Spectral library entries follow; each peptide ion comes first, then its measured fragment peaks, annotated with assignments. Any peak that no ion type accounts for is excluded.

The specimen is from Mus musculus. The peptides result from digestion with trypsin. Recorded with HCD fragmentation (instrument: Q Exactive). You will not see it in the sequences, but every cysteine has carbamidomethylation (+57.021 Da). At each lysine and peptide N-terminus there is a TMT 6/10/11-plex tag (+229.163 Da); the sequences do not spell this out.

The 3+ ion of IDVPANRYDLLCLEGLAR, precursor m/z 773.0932
1323.684:5.5% y11 M+1
1322.678:5.2% y11
1159.616:5.6% y10
1044.589:26.0% y9
980.513:12.6% b15++ M+1
980.012:6.1% b15++
930.996:36.2% y16++ M+1
930.494:26.4% y16++
922.487:5.9% y16-NH3++ M+1
921.986:4.7% y16-NH3++
881.461:6.5% y15++ M+1
880.961:5.5% y15++
830.941:9.9% b12++ M+1
830.443:8.1% b12++
818.418:15.3% y7
750.426:8.2% b11++
725.439:8.5% b5
693.883:5.6% b10++
658.391:7.6% y6
637.341:29.6% b9++
557.350:44.7% b3
545.305:5.8% y5
529.356:5.7% a3
498.296:9.1% b7++
458.282:100.0% b2
416.262:39.5% y4
343.255:19.1% b1
315.260:17.3% a1
300.155:6.0% internal LEG
274.122:4.9% internal LC
246.156:5.6% y2
246.127:6.5% internal LC-CO
230.170:73.2% tag ion
229.130:9.7% y2-NH3
175.119:42.9% y1
158.093:13.9% y1-NH3
136.076:11.6% imm(Y)
133.043:6.4% imm(C(cam))
112.087:8.2% imm(R-NH3)
102.055:5.3% imm(E)
Confidence: 99%

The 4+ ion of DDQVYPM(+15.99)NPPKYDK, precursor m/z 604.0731
850.414:10.4% b5
830.461:7.4% internal PPKYD
822.418:4.7% a5
733.407:3.5% internal PKYD
687.351:48.1% b4
660.892:8.9% y7++ M+1
660.390:8.8% y7++
659.357:17.1% a4
654.366:7.0% y3
651.878:3.7% y7-NH3++
594.362:3.9% y6-H2O++
588.284:69.9% b3
560.289:8.1% a3
554.842:29.4% y5++
506.316:6.4% y4++
491.304:3.0% y2
460.224:35.0% b2
402.582:7.9% y6+++
376.276:41.6% y1
359.139:8.3% internal PM(+15.99)N
345.197:5.7% b1
245.096:18.0% internal PM(+15.99)
230.170:54.4% tag ion
136.076:100.0% imm(Y)
Confidence: 99%

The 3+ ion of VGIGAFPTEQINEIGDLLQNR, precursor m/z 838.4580
1229.674:5.6% b10
1171.607:6.5% y10
1101.616:5.0% b9
1057.567:3.2% y9
972.571:5.1% b8
954.563:3.4% b8-H2O
928.522:14.2% y8
815.437:32.9% y7
798.412:3.2% y7-NH3
774.471:100.0% b6
758.415:7.0% y6
746.476:26.5% a6
643.389:36.1% y5
627.403:91.5% b5
599.408:18.5% a5
556.366:37.5% b4
530.305:16.9% y4
499.345:19.1% b3
471.350:7.6% a3
456.209:28.4% internal PTEQ
417.221:24.5% y3
400.193:4.7% y3-NH3
386.260:13.7% b2
359.157:3.5% internal TEQ
357.177:8.3% internal INE
339.164:3.8% internal INE-H2O
329.239:13.1% b1
328.150:9.4% internal PTE
310.140:18.7% internal PTE-H2O
301.244:6.1% a1
289.162:17.8% y2
286.140:6.3% internal IGD
272.135:9.1% y2-NH3
258.109:6.9% internal EQ
244.093:15.8% internal NE
242.150:3.7% internal QI
240.098:12.5% internal EQ-H2O
231.098:5.2% internal TE
230.170:14.7% tag ion
228.134:6.6% internal IN
226.082:14.6% internal NE-H2O
216.098:4.0% internal NE-CO
214.155:3.4% internal QI-CO
213.087:5.5% internal TE-H2O
199.108:19.3% internal PT
181.097:29.4% internal PT-H2O
175.119:18.5% y1
171.113:14.8% internal GI
158.093:4.6% y1-NH3
120.081:31.0% imm(F)
102.055:6.5% imm(E)
101.071:5.9% imm(Q)
Confidence: 99%

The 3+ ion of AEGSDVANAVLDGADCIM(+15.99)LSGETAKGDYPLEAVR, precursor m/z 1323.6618
1734.926:2.7% y14
1371.692:19.0% b12
1302.323:7.3% p-CH4SO+++
1256.664:2.8% b11
1143.588:18.4% b10
1044.518:25.2% b9
1019.523:11.8% y9
973.480:23.2% b8
968.018:3.1% y16++
945.486:4.0% a8
911.983:6.7% y15++ M+1
911.479:3.1% y15++
859.436:26.5% b7
847.468:98.5% y7
831.441:3.9% a7
788.398:31.5% b6
774.931:7.3% y12++
760.407:2.5% a6
689.388:3.4% y10++ M+1
689.331:100.0% b5
688.892:2.5% y10++
684.404:22.0% y6
574.302:9.1% b4
546.309:8.1% a4
487.272:6.3% b3
474.268:2.9% y4
430.251:25.4% b2
411.225:3.0% internal PLEA
402.256:12.7% a2
345.224:23.2% y3
340.188:3.0% internal PLE
301.208:20.7% b1
286.140:3.5% internal DVA
274.122:3.3% internal CI
273.213:15.4% a1
230.171:58.7% tag ion
186.088:8.1% internal AN
175.119:39.1% y1
158.093:7.8% y1-NH3
Confidence: 99%